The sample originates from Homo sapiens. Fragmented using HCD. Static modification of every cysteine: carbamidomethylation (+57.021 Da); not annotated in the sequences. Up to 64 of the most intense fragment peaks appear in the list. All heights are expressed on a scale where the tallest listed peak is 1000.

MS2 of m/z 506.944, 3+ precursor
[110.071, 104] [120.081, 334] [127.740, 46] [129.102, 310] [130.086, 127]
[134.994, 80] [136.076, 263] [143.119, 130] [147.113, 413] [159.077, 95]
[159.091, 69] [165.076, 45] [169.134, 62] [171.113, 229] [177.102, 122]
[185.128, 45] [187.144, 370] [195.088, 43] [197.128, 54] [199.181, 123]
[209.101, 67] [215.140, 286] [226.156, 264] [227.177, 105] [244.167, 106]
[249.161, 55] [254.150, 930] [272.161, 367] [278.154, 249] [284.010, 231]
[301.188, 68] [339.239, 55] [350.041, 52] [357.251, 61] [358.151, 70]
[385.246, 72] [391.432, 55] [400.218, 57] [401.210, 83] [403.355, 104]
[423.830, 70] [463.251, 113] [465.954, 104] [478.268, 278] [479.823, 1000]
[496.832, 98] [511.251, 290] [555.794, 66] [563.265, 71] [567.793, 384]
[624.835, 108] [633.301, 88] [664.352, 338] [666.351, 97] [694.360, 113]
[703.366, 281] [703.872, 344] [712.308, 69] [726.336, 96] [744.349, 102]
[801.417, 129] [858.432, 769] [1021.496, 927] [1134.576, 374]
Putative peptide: IGTLIYGHWSIMK (0.99)
Theoretical neutral mass: 1517.8065 Da
Share of listed intensity explained: 71%
Protein: NADH dehydrogenase [ubiquinone] 1 alpha subcomplex subunit 13 (NDUFA13, Q9P0J0)
Location: 40-52
Protein's organism: Homo sapiens
Residues the ladder does not order: S10-I11
Ions assigned:
ion	m/z
b3-18	254.150
y8	1021.496
y7	858.432
y1	147.113
y9^2+	567.793
y9	1134.576
int TL-28	187.144
b3	272.161
y12^2+ 13C	703.872
y5	664.352
y1-18	129.102
y8^2+	511.251
int TL	215.140
y12^2+	703.366
y4	478.268
imm(Y)	136.076
y2	278.154
b2	171.113
a2	143.119
y6	801.417
y1-17	130.086
int LI-28	199.181
y12-18^2+	694.360
a3	244.167
int LI	227.177
imm(H)	110.071
y11-17^2+	666.351
int GT	159.077
y6^2+	401.210
b4	385.246
int YGH	358.151
imm(W)	159.091
b10-18^2+	555.794
a4	357.251
int TL-18	197.128
int GH	195.088